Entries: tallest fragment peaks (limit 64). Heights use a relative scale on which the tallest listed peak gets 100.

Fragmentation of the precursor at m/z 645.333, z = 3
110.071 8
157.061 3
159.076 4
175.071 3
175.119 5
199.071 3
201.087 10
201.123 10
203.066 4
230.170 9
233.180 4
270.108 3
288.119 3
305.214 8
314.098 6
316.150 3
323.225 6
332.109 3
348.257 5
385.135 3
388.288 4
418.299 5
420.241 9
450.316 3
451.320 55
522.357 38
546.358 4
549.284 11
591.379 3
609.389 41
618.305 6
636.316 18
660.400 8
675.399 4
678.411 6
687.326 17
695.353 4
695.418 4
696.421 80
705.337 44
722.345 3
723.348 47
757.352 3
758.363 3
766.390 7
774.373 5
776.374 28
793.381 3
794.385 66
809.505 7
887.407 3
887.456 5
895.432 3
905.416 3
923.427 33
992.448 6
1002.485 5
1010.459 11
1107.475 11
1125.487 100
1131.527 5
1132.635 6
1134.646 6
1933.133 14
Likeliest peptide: (tmtpro)-DESSAESDISSAK(tmtpro)
Confidence: 0.99
Other possibilities: none found
Chemical formula: C67[13C]14H134N16[15N]4O33; Bonds covered: 12 of 12; Observed mass: 1932.977 Da; Residues the ladder does not order: none
Fragment assignments:
* 157.061 = internal SS-H2O
* 159.076 = internal SA
* 175.071 = internal SS
* 201.087 = internal AE
* 201.123 = internal IS
* 203.066 = internal SD
* 270.108 = internal SAE-H2O
* 288.119 = internal SAE
* 305.214 = whole tag
* 314.098 = internal ESD-H2O
* 316.150 = internal SDI
* 332.109 = internal ESD
* 420.241 = b1
* 451.320 = y1
* 522.357 = y2
* 549.284 = b2
* 591.379 = y3-H2O
* 609.389 = y3
* 618.305 = b3-H2O
* 636.316 = b3
* 678.411 = y4-H2O
* 695.353 = a4
* 696.421 = y4
* 705.337 = b4-H2O
* 723.348 = b4
* 766.390 = a5
* 776.374 = b5-H2O
* 794.385 = b5
* 809.505 = y5
* 895.432 = a6
* 905.416 = b6-H2O
* 923.427 = b6
* 992.448 = b7-H2O
* 1010.459 = b7
* 1107.475 = b8-H2O
* 1125.487 = b8

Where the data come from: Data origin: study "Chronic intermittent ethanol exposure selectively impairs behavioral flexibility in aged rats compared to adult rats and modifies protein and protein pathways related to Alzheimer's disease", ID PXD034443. Sample species: Rattus norvegicus. Recorded for this sample: material: hippocampus; time: young adult (8 weeks old at start); tmt mix: ethanol gavage and water gavage rats; fraction: 8. For digestion, trypsin was used. Data acquired on Q Exactive HF.